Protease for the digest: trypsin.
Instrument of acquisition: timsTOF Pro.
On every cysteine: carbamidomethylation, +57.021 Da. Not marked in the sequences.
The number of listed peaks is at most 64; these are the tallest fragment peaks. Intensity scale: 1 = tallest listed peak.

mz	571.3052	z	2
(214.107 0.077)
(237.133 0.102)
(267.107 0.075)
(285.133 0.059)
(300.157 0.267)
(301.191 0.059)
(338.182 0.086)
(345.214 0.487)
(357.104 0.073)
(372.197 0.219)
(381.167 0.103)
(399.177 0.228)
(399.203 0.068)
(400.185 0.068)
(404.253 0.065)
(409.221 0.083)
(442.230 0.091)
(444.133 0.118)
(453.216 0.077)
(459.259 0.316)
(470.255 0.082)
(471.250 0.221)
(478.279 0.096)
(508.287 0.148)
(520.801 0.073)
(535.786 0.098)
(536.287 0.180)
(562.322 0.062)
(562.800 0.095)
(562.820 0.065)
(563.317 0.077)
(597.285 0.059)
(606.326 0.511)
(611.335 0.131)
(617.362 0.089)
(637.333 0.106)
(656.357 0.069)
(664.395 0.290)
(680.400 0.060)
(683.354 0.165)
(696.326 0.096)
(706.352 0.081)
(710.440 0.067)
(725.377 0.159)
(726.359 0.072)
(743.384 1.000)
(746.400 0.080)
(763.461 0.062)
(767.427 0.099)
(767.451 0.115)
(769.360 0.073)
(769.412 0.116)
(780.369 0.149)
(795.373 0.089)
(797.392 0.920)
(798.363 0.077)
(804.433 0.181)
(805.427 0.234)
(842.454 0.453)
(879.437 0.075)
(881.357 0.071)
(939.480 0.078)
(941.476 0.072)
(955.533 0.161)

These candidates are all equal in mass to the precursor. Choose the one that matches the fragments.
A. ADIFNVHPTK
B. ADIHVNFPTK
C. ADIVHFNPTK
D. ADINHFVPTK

C fits best. Ion types: b and y; matched: 8 for A, 10 for B, 14 for C and 8 for D.

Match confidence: 0.99
Labelled peaks: 300.157 (b3); 345.214 (y3); 372.197 (y6 2+); 399.177 (internal-HFN); 399.203 (b7 2+); 442.230 (y4-NH3); 459.259 (y4); 478.279 (y8 2+); 508.287 (a5); 535.786 (y9 2+); 536.287 (b5); 606.326 (y5); 683.354 (b6); 725.377 (y6-H2O); 726.359 (y6-NH3); 743.384 (y6); 780.369 (b7-NH3); 797.392 (b7); 842.454 (y7); 955.533 (y8)